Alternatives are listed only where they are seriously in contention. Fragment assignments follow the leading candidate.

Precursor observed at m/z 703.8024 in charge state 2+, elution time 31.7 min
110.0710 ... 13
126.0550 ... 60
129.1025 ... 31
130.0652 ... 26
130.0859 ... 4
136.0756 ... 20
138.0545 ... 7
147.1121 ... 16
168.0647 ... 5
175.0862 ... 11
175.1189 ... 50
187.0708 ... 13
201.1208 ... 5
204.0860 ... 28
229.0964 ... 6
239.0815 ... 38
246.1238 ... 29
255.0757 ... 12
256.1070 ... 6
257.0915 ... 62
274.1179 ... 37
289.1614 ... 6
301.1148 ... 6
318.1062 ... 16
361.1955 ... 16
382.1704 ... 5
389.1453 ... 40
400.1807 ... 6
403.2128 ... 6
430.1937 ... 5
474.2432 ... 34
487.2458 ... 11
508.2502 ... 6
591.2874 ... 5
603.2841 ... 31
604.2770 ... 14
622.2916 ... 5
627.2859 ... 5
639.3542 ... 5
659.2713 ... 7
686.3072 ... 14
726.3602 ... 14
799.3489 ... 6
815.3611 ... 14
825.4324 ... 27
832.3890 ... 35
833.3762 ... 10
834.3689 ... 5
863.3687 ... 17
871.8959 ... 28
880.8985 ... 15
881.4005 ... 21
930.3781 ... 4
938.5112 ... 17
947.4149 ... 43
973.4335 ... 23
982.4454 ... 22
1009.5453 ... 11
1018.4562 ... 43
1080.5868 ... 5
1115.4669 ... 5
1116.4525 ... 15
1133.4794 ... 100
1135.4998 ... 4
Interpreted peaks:
- 175.12: y1 +R
- 289.16: y2 +N
- 474.24: y4 +AN
- 603.28: y5 +E
- 832.39: y7 +QT
- 947.41: y8 +D
- 1018.46: y9 +A
- 1133.48: y10 +D
- 274.12: b2 +AW(+15.99)
- 389.15: b3 +D
- 815.36: y7-NH3
- 1115.47: y10-H2O
- 1116.45: y10-NH3
- 659.27: y11-H2O(2+)
- 256.11: b2-H2O
- 246.12: a2
- 187.07: int. DA
- 318.11: int. W(+15.99)D
- 430.19: int. QTEA
Likeliest peptide: AW(+15.99)DADQTEANNR, moderate, 75%

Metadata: The peptides result from digestion with trypsin.